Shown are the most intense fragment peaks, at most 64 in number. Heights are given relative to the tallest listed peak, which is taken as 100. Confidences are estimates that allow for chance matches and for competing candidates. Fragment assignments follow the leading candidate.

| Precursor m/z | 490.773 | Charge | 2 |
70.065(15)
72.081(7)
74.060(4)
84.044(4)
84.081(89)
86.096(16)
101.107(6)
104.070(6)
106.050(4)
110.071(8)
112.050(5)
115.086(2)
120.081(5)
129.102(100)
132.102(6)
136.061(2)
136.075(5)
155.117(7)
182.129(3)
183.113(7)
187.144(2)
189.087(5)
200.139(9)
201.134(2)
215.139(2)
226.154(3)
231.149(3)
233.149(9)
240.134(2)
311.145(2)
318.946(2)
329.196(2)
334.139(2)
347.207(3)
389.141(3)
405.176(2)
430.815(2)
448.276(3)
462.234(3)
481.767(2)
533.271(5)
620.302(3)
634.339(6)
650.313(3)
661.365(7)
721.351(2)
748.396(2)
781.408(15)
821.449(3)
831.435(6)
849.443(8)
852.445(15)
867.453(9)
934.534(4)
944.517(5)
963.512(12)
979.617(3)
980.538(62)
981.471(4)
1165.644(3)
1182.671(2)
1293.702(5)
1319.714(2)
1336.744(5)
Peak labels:
y1: 132.102
y2: 233.149
y4: 448.276
y6: 634.339
y7: 781.408
y8: 852.445
b2: 200.139
b3: 347.207
b5: 533.271
b6: 661.365
b7: 748.396
b8: 849.443
y2-H2O: 215.139
b2-H2O: 182.129
b2-NH3: 183.113
b3-H2O: 329.196
b8-H2O: 831.435
a1: 101.107
a8: 821.449
p-H2O++: 481.767
p: 980.538
internal FGE: 334.139
internal AFGE: 405.176
internal FGEK: 462.234
T immonium: 74.060
E-H2O immonium: 84.044
K-NH3 immonium: 84.081
L/I immonium: 86.096
F immonium: 120.081
Shortlist: {"KAFGEKSTL": "99%"}
Chemical formula: C44H73N11O14
Calculated mass: 979.5338 Da
Explained intensity: 55%
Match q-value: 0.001
Source protein: Zinc finger protein 674 (ZNF674, Q2M3X9)
Location: 448-456
Protein's organism: Homo sapiens
Residues whose order the peaks leave open: G4-E5

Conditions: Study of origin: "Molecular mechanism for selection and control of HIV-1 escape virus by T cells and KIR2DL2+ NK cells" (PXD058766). The study covers Homo sapiens and Human immunodeficiency virus 1. Sample details: strain: CD4.221-C*12:02; material: B lymphoblastoid cells; treatment: HIV-1 NL4-3 infection; genotype: virus wild type; time: 3 days post infection; extract: HLA class I peptides (W6/32 immunoprecipitation); fraction: odd fraction pool. No protease step here; the peptides were measured undigested. The measurements were made on Q Exactive HF.